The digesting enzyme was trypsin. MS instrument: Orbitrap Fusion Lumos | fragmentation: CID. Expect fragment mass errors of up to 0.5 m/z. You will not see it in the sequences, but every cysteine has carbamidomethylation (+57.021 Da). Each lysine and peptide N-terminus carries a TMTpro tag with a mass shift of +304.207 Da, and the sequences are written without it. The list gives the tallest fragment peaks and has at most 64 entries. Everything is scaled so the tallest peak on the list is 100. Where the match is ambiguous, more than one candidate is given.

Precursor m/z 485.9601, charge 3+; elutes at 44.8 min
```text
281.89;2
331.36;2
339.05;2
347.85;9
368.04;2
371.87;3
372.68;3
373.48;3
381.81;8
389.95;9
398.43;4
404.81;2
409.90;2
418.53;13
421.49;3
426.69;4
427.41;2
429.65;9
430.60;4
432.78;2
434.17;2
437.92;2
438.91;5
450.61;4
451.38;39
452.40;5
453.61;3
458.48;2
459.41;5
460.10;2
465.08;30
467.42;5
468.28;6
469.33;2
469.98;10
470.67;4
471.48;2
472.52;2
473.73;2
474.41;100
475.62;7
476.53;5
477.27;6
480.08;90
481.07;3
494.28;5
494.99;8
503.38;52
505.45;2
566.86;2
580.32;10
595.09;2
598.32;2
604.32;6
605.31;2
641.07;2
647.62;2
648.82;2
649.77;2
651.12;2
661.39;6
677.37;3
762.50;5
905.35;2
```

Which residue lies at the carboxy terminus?
It is lysine (K).

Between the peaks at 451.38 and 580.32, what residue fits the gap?
Subtraction gives 128.94, which matches the residue mass of glutamate (E) (129.04).

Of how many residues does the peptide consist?
The peptide is 8 residues long.

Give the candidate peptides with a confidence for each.
LSVGTNEK (prob. 99%)

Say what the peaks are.
480.08	precursor-H2O³⁺
503.38	b7²⁺
451.38	y1
418.53	b1 or y5-NH3²⁺
580.32	y2
429.65	b6-H2O²⁺
347.85	y3²⁺
661.39	b4
604.32	b3
477.27	a2
762.50	b5
452.40	y1 iso1
426.69	y5²⁺
398.43	y4²⁺
605.31	b3 iso1

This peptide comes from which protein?
Replication factor C subunit 5 (RFC5, P40937), residues 312 to 319.

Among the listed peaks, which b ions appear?
b3, b4, b5 and b7.